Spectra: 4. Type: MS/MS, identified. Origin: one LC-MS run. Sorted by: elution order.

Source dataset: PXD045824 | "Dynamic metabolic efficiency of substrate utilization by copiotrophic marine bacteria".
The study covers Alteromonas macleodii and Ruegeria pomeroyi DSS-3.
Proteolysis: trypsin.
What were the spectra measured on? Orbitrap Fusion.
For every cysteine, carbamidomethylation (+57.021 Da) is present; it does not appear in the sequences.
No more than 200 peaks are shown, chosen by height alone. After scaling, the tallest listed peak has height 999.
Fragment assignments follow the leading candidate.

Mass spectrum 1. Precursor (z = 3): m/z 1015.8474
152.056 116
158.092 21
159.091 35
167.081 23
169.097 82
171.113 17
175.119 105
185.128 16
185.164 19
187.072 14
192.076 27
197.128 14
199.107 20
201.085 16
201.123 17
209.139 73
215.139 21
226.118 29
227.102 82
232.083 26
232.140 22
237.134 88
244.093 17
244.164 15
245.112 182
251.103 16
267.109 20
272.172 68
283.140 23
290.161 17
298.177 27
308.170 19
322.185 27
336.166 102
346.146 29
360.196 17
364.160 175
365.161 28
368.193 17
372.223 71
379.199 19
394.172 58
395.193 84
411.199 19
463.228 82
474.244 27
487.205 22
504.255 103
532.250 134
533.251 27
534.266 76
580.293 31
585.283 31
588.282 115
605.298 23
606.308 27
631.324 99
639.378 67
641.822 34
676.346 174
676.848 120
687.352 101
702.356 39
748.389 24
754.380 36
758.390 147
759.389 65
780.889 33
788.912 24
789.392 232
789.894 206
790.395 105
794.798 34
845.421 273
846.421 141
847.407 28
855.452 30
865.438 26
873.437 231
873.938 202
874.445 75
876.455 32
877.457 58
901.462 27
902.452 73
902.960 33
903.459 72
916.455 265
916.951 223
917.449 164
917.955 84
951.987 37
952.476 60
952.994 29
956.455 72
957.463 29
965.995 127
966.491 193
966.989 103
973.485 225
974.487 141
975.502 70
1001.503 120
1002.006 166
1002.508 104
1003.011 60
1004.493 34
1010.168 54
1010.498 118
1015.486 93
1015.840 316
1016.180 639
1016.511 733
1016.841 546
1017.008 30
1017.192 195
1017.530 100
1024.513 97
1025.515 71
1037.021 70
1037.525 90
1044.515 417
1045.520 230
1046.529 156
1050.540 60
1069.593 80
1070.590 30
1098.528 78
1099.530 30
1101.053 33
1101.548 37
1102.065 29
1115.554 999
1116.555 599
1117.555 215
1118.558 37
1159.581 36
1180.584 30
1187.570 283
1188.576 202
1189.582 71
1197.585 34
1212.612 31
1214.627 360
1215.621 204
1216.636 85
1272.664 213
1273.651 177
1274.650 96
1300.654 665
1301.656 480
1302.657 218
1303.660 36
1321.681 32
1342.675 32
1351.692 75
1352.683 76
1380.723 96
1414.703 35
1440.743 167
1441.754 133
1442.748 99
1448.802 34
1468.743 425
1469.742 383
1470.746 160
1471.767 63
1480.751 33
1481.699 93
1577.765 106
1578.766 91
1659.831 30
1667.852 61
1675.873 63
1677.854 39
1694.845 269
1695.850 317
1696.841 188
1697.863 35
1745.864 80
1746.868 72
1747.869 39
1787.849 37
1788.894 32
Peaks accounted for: 175.119 = y1 +R, 232.140 = y2 +G, 360.196 = y3 +Q, 474.244 = y4 +N, 588.282 = y5 +N, 687.352 = y6 +V, 758.390 = y7 +A, 845.421 = y8 +S, 973.485 = y9 +Q, 1044.515 = y10 +A, 1115.554 = y11 +A, 1214.627 = y12 +V, 1351.692 = y13 +H, 676.346 = y13^2, 1577.765 = y15 +PE, 789.392 = y15^2, 1745.864 = y17 +PA, 873.437 = y17^2, 251.103 = b2 +YS, 748.389 = b6, 1024.513 = b8 +EF, 1187.570 = b9 +Y, 1300.654 = b10 +I, 1468.743 = b12 +PA, 1694.845 = b14 +PE, 916.455 = b15^2 +H, 965.995 = b16^2 +V, 1001.503 = b17^2 +A, 1037.021 = b18^2 +A, 1101.053 = b19^2 +Q, 158.092 = y1-NH3, 956.455 = y9-NH3, 1098.528 = y11-NH3, 1197.585 = y12-NH3, 780.889 = y15-NH3^2, 585.283 = b9-H2O^2, 641.822 = b10-H2O^2, 1159.581 = a9, 1272.664 = a10, 1440.743 = a12, 1010.168 = prec-NH3^3, 1015.840 = prec^3, 169.097 = int. PA, 171.113 = int. VA, 199.107 = int. PE-CO, 201.123 = int. SI, 209.139 = int. HV-CO, 227.102 = int. PE, 237.134 = int. HV, 267.109 = int. EH, 308.170 = int. HVA, 364.160 = int. PEH, 395.193 = int. PAPE, 463.228 = int. PEHV, 532.250 = int. PAPEH, 534.266 = int. PEHVA, 631.324 = int. PAPEHV, 365.161 = int. PEH isotope, 533.251 = int. PAPEH isotope, 676.848 = y13^2 isotope, 759.389 = y7 isotope, 789.894 = y15^2 isotope, 790.395 = y15^2 2nd isotope, 846.421 = y8 isotope, 873.938 = y17^2 isotope, 874.445 = y17^2 2nd isotope, 916.951 = b15^2 isotope, 917.449 = b15^2 2nd isotope, 917.955 = b15^2 3rd isotope, 957.463 = y9-NH3 isotope, 966.491 = b16^2 isotope, 966.989 = b16^2 2nd isotope, 974.487 = y9 isotope, 1002.006 = b17^2 isotope, 1002.508 = b17^2 2nd isotope, 1003.011 = b17^2 3rd isotope, 1010.498 = prec-NH3^3 isotope, 1016.180 = prec^3 isotope, 1016.511 = prec^3 2nd isotope, 1016.841 = prec^3 3rd isotope, 1025.515 = b8 isotope, 1037.525 = b18^2 isotope, 1045.520 = y10 isotope, 1046.529 = y10 2nd isotope, 1099.530 = y11-NH3 isotope, 1101.548 = b19^2 isotope, 1116.555 = y11 isotope, 1117.555 = y11 2nd isotope, 1118.558 = y11 3rd isotope, 1188.576 = b9 isotope, 1189.582 = b9 2nd isotope, 1215.621 = y12 isotope, 1301.656 = b10 isotope, 1302.657 = b10 2nd isotope, 1303.660 = b10 3rd isotope, 1441.754 = a12 isotope, 1442.748 = a12 2nd isotope, 1469.742 = b12 isotope, 1470.746 = b12 2nd isotope, 1578.766 = y15 isotope, 1695.850 = b14 isotope, 1696.841 = b14 2nd isotope, 1746.868 = y17 isotope, 1747.869 = y17 2nd isotope
Putative peptide: YSILDREFYIPAPEHVAAQSAVNNQGR
Probability: 99%

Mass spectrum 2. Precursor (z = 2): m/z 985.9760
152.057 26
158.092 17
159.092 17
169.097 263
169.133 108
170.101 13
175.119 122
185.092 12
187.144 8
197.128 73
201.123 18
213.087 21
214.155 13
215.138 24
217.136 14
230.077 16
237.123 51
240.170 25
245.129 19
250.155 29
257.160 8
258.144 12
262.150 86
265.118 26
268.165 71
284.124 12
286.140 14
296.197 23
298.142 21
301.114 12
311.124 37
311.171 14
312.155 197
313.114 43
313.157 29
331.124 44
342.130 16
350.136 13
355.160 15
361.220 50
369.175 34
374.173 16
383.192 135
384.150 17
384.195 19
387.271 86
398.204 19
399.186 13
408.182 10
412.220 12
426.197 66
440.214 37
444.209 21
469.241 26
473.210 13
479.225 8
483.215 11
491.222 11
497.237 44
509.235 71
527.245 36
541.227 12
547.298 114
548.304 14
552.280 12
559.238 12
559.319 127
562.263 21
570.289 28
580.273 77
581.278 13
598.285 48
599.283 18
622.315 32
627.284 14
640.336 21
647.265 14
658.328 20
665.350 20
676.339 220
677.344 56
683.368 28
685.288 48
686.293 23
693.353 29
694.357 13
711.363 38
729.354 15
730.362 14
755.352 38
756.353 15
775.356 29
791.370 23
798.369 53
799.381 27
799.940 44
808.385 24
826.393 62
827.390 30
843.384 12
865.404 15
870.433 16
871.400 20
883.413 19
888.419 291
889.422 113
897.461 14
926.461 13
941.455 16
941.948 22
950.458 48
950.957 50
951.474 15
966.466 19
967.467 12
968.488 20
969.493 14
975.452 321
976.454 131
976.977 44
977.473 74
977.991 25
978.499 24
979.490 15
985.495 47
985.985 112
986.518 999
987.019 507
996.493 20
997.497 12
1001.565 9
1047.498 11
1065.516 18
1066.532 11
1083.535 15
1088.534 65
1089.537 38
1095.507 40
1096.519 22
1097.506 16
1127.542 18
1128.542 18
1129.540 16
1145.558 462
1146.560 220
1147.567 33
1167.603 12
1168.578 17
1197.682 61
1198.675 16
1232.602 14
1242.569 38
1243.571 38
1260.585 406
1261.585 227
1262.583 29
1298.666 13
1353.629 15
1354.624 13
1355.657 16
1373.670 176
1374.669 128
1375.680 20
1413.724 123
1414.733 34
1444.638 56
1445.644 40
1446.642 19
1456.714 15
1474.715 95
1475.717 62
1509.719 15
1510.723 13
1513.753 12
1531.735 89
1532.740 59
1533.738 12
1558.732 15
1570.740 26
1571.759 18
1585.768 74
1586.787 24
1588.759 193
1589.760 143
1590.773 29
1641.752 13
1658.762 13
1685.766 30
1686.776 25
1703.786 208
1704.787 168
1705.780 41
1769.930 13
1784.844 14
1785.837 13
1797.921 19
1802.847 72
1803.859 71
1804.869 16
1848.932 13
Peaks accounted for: 175.119 = y1 +R, 262.150 = y2 +S, 361.220 = y3 +V, 547.298 = y4 +W, 676.339 = y5 +E, 791.370 = y6 +D, 888.419 = y7 +P, 975.452 = y8 +S, 1088.534 = y9 +L, 1145.558 = y10 +G, 1260.585 = y11 +D, 1373.670 = y12 +I, 1474.715 = y13 +T, 1531.735 = y14 +G, 1588.759 = y15 +G, 1703.786 = y16 +D, 1802.847 = y17 +V, 950.458 = y18^2 +P, 169.097 = b2 +AP, 268.165 = b3 +V, 383.192 = b4 +D, 440.214 = b5 +G, 497.237 = b6 +G, 598.285 = b7 +T, 711.363 = b8 +I, 826.393 = b9 +D, 883.413 = b10 +G, 996.493 = b11 +L, 1083.535 = b12 +S, 158.092 = y1-NH3, 658.328 = y5-H2O, 871.400 = y7-NH3, 1127.542 = y10-H2O, 1242.569 = y11-H2O, 1355.657 = y12-H2O, 1456.714 = y13-H2O, 729.354 = y13-NH3^2, 1570.740 = y15-H2O, 1685.766 = y16-H2O, 843.384 = y16-H2O^2, 1784.844 = y17-H2O, 941.455 = y18-H2O^2, 941.948 = y18-NH3^2, 250.155 = b3-H2O, 479.225 = b6-H2O, 580.273 = b7-H2O, 693.353 = b8-H2O, 808.385 = b9-H2O, 865.404 = b10-H2O, 1065.516 = b12-H2O, 240.170 = a3, 412.220 = a5, 469.241 = a6, 570.289 = a7, 683.368 = a8, 976.977 = prec-H2O^2, 169.133 = int. PV-CO, 185.092 = int. SP, 187.144 = int. TI-CO, 197.128 = int. PV, 201.123 = int. LS, 213.087 = int. PD, 215.138 = int. TI, 230.077 = int. DGG, 258.144 = int. GLS, 286.140 = int. IDG, 312.155 = int. PVD, 331.124 = int. DGGT, 342.130 = int. PDE, 369.175 = int. PVDG, 426.197 = int. PVDGG, 527.245 = int. PVDGGT, 159.092 = Imm-W, 170.101 = b2 isotope, 313.157 = int. PVD isotope, 384.195 = b4 isotope, 548.304 = y4 isotope, 581.278 = b7-H2O isotope, 599.283 = b7 isotope, 677.344 = y5 isotope, 694.357 = b8-H2O isotope, 827.390 = b9 isotope, 889.422 = y7 isotope, 950.957 = y18^2 isotope, 976.454 = y8 isotope, 977.473 = prec-H2O^2 isotope, 997.497 = b11 isotope, 1089.537 = y9 isotope, 1128.542 = y10-H2O isotope, 1129.540 = y10-H2O 2nd isotope, 1146.560 = y10 isotope, 1147.567 = y10 2nd isotope, 1243.571 = y11-H2O isotope, 1261.585 = y11 isotope, 1262.583 = y11 2nd isotope, 1374.669 = y12 isotope, 1375.680 = y12 2nd isotope, 1475.717 = y13 isotope, 1532.740 = y14 isotope, 1533.738 = y14 2nd isotope, 1589.760 = y15 isotope, 1590.773 = y15 2nd isotope, 1686.776 = y16-H2O isotope, 1704.787 = y16 isotope, 1705.780 = y16 2nd isotope, 1785.837 = y17-H2O isotope, 1803.859 = y17 isotope, 1804.869 = y17 2nd isotope
Putative peptide: APVDGGTIDGLSPDEWVSR
Probability: 99%

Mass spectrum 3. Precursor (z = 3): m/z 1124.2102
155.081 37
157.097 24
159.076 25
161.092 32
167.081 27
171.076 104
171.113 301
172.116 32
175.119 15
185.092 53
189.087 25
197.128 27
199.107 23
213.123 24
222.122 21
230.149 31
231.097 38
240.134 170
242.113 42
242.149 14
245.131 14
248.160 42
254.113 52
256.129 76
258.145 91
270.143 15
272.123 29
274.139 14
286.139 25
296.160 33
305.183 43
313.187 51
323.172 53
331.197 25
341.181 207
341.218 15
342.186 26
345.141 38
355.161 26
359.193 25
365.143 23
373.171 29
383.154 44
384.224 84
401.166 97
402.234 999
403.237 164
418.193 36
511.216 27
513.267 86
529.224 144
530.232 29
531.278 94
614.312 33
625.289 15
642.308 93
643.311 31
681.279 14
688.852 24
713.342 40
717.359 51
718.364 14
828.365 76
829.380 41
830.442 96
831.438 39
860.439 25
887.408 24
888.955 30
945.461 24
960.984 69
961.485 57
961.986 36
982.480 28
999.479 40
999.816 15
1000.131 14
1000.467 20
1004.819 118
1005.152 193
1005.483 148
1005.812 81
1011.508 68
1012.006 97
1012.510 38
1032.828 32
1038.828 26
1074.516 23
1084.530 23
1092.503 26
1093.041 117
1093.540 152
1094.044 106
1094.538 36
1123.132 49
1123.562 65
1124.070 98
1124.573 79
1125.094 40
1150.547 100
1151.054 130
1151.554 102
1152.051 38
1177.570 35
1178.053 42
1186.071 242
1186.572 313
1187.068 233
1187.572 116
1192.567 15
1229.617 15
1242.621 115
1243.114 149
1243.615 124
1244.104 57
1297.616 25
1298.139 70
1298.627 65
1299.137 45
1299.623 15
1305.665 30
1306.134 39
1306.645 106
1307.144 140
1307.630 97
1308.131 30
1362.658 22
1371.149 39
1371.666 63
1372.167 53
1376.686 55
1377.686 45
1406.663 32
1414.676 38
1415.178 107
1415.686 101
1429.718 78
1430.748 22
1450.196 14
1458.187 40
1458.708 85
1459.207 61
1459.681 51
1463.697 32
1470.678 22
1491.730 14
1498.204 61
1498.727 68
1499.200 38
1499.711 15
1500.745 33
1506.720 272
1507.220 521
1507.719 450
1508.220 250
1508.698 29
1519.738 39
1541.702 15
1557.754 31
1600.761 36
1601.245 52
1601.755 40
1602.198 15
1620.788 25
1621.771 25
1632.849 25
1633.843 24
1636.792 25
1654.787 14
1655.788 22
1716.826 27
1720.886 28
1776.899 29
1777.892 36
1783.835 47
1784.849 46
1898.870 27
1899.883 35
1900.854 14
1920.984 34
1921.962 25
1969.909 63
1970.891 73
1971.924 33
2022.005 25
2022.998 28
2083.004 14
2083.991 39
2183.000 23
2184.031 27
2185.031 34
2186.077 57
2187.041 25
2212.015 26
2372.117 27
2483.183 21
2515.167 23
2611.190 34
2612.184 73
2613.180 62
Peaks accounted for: 248.160 = y2 +TK, 305.183 = y3 +G, 402.234 = y4 +P, 531.278 = y5 +E, 717.359 = y6 +W, 830.442 = y7 +L, 945.461 = y8 +D, 1229.617 = y10 +RQ, 1376.686 = y11 +F, 688.852 = y11^2, 860.439 = y14^2 +PFV, 1776.899 = y15 +G, 888.955 = y15^2, 960.984 = y17^2 +GS, 2022.005 = y18 +T, 1011.508 = y18^2, 1093.041 = y19^2 +Y, 1150.547 = y20^2 +D, 1186.071 = y21^2 +A, 1242.621 = y22^2 +I, 1306.645 = y23^2 +Q, 1371.149 = y24^2 +E, 1414.676 = y25^2 +S, 1458.187 = y26^2 +S, 1506.720 = y27^2 +P, 1600.761 = y29^2 +ST, 171.113 = b2 +VA, 258.145 = b3 +S, 359.193 = b4 +T, 887.408 = b9, 384.224 = y4-H2O, 513.267 = y5-H2O, 1084.530 = y19-NH3^2, 1177.570 = y21-NH3^2, 1298.139 = y23-NH3^2, 1362.658 = y24-NH3^2, 1498.204 = y27-NH3^2, 240.134 = b3-H2O, 341.181 = b4-H2O, 982.480 = b10-H2O, 230.149 = a3, 331.197 = a4, 155.081 = int. GP, 157.097 = int. PS-CO, 159.076 = int. AS, 161.092 = int. ST-CO, 167.081 = int. PS-H2O, 171.076 = int. ST-H2O, 185.092 = int. PS, 189.087 = int. ST, 199.107 = int. TP, 242.113 = int. SGP, 242.149 = int. QI, 245.131 = int. PF, 254.113 = int. PSS-H2O, 256.129 = int. PGT, 272.123 = int. PSS, 286.139 = int. STP, 313.187 = int. QIA, 345.141 = int. SEQ, 373.171 = int. STPS, 401.166 = int. PSSE, 529.224 = int. PSSEQ, 642.308 = int. PSSEQI, 172.116 = b2 isotope, 342.186 = b4-H2O isotope, 403.237 = y4 isotope, 530.232 = int. PSSEQ isotope, 643.311 = int. PSSEQI isotope, 718.364 = y6 isotope, 831.438 = y7 isotope, 961.485 = y17^2 isotope, 961.986 = y17^2 2nd isotope, 1012.006 = y18^2 isotope, 1012.510 = y18^2 2nd isotope, 1093.540 = y19^2 isotope, 1094.044 = y19^2 2nd isotope, 1094.538 = y19^2 3rd isotope, 1151.054 = y20^2 isotope, 1151.554 = y20^2 2nd isotope, 1152.051 = y20^2 3rd isotope, 1186.572 = y21^2 isotope, 1187.068 = y21^2 2nd isotope, 1187.572 = y21^2 3rd isotope, 1243.114 = y22^2 isotope, 1243.615 = y22^2 2nd isotope, 1307.144 = y23^2 isotope, 1377.686 = y11 isotope, 1415.178 = y25^2 isotope, 1415.686 = y25^2 2nd isotope, 1507.220 = y27^2 isotope, 1507.719 = y27^2 2nd isotope, 1508.220 = y27^2 3rd isotope, 1777.892 = y15 isotope, 2022.998 = y18 isotope
Putative peptide: VASTPSSEQIADYTGSGPFVFRQDLWEPGTK
Probability: 99%

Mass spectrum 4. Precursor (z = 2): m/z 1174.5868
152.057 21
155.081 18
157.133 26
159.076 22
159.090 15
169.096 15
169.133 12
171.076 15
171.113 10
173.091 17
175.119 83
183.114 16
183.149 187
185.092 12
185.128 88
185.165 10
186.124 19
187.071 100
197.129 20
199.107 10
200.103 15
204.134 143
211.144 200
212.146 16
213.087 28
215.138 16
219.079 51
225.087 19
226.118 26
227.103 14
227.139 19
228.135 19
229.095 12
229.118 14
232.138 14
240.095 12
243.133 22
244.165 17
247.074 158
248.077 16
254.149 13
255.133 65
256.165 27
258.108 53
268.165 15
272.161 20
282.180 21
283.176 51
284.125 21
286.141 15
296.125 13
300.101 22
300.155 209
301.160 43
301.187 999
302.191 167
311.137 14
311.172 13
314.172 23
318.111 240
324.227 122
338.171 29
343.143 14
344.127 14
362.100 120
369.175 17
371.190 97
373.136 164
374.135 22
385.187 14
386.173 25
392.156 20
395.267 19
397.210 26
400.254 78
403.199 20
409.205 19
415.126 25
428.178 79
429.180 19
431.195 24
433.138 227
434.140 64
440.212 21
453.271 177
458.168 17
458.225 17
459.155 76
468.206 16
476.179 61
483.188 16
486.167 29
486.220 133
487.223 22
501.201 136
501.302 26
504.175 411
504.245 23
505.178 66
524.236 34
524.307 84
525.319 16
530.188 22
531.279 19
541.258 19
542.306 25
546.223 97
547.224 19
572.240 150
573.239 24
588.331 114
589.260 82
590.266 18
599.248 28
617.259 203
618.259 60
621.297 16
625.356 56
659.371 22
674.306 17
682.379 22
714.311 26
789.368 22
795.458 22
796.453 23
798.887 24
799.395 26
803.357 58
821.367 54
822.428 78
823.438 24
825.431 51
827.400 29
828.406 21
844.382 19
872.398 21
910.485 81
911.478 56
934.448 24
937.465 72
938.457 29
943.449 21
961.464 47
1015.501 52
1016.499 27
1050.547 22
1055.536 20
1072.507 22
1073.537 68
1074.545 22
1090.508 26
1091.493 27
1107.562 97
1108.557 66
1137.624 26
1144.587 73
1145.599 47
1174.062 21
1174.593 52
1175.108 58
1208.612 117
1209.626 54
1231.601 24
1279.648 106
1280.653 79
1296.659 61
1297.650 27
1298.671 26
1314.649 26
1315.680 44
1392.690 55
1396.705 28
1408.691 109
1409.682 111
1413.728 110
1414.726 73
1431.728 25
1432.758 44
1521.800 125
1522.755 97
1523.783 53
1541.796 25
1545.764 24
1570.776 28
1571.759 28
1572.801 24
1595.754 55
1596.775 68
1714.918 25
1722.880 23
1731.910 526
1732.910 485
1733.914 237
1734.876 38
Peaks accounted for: 204.134 = y2 +GK, 301.187 = y3 +P, 400.254 = y4 +V, 501.302 = y5 +T, 588.331 = y6 +S, 659.371 = y7 +A, 822.428 = y8 +Y, 937.465 = y9 +D, 1050.547 = y10 +L, 1107.562 = y11 +G, 1208.612 = y12 +T, 1279.648 = y13 +A, 1408.691 = y14 +E, 1731.910 = y17 +PII, 187.071 = b2 +AD, 318.111 = b3 +M, 433.138 = b4 +D, 504.175 = b5 +A, 617.259 = b6 +L, 714.311 = b7 +P, 827.400 = b8 +I, 186.124 = y2-H2O, 283.176 = y3-H2O, 300.101 = b3-H2O, 415.126 = b4-H2O, 486.167 = b5-H2O, 599.248 = b6-H2O, 159.076 = a2, 476.179 = a5, 589.260 = a6, 799.395 = a8, 1174.593 = prec^2, 155.081 = int. PG, 157.133 = int. AL-CO, 169.133 = int. VP-CO, 171.113 = int. GL, 173.091 = int. AT, 183.149 = int. LP-CO, 185.128 = int. AL, 197.129 = int. VP, 211.144 = int. LP, 215.138 = int. IE-CO, 219.079 = int. DM-CO, 229.118 = int. LD, 243.133 = int. IE, 247.074 = int. DM, 254.149 = int. VPG, 272.161 = int. TGL, 282.180 = int. ALP, 286.141 = int. GLD, 300.155 = int. DAL, 314.172 = int. IEA, 324.227 = int. LPI, 362.100 = int. DMD, 395.267 = int. ALPI, 397.210 = int. DALP, 431.195 = int. MDAL, 453.271 = int. PIIE, 524.307 = int. PIIEA, 625.356 = int. PIIEAT, 212.146 = int. LP isotope, 248.077 = int. DM isotope, 301.160 = int. DAL isotope, 302.191 = y3 isotope, 434.140 = b4 isotope, 505.178 = b5 isotope, 590.266 = a6 isotope, 618.259 = b6 isotope, 823.438 = y8 isotope, 828.406 = b8 isotope, 1108.557 = y11 isotope, 1280.653 = y13 isotope, 1732.910 = y17 isotope, 1733.914 = y17 2nd isotope
Putative peptide: ADMDALPIIEATGLDYASTVPGK
Probability: 99%